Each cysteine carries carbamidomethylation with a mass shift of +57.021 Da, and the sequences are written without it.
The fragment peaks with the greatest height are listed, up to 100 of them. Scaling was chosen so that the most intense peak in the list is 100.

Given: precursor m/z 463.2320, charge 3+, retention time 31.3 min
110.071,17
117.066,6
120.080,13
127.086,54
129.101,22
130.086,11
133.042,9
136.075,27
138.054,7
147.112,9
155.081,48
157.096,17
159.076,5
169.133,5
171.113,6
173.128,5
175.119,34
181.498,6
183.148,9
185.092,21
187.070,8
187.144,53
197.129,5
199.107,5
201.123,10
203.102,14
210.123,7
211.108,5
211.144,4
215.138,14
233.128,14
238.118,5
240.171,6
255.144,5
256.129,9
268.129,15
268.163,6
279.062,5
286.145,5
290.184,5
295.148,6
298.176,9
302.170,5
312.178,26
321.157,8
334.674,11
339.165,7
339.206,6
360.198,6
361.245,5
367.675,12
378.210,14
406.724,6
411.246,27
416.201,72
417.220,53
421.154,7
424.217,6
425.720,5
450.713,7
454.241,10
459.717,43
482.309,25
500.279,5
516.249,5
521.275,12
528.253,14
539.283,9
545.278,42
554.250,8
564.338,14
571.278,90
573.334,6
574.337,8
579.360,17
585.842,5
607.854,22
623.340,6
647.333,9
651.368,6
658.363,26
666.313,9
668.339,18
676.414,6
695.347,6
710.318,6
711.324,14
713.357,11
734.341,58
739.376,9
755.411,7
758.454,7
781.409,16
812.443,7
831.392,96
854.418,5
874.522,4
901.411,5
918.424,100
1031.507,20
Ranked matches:
- GPTTISPYCVHR (high)
Formula: C60H94N18O18S | Theoretical neutral mass: 1386.6714 Da | Intensity explained: 60% | Bonds covered: 10 of 11 | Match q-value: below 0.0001 | Residues the ladder does not order: G1-P2
Peak annotations: [(110.07, "immonium H"), (127.09, "a2"), (133.04, "immonium C(cam)"), (136.08, "immonium Y"), (155.08, "b2"), (157.10, "int(SP-CO)"), (171.11, "int(PT-CO)"), (173.13, "int(IS-CO)"), (175.12, "y1"), (185.09, "int(SP)"), (187.14, "int(TI-CO)"), (197.13, "int(TI-H2O)"), (199.11, "int(PT)"), (201.12, "int(IS)"), (203.10, "int(TT)"), (215.14, "int(TI)"), (238.12, "b3-H2O"), (256.13, "b3"), (286.15, "y4++"), (295.15, "y2-NH3"), (298.18, "int(ISP)"), (302.17, "int(TIS)"), (312.18, "y2"), (339.17, "b4-H2O"), (367.68, "y5++"), (411.25, "y3"), (416.20, "y6++"), (421.15, "int(PYC)"), (450.71, "y7-H2O++"), (459.72, "y7++"), (539.28, "b6-H2O"), (554.25, "y4-NH3"), (571.28, "y4"), (734.34, "y5"), (831.39, "y6"), (918.42, "y7"), (1031.51, "y8")]

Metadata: Sampled organism(s): Toxoplasma gondii ME49. Bead-bound proteins boiled in reducing buffer, partly separated on 12% Bis-Tris gel, Coomassie-stained, excised, reduced, alkylated, trypsin-digested in gel; 2 h C18 nanoLC on Orbitrap Eclipse, data-dependent HCD MS2. Recorded for this sample: strain: ME49; extract: in-gel tryptic digest. Digestion protease: trypsin. Tandem mass spectra were obtained on Orbitrap Eclipse.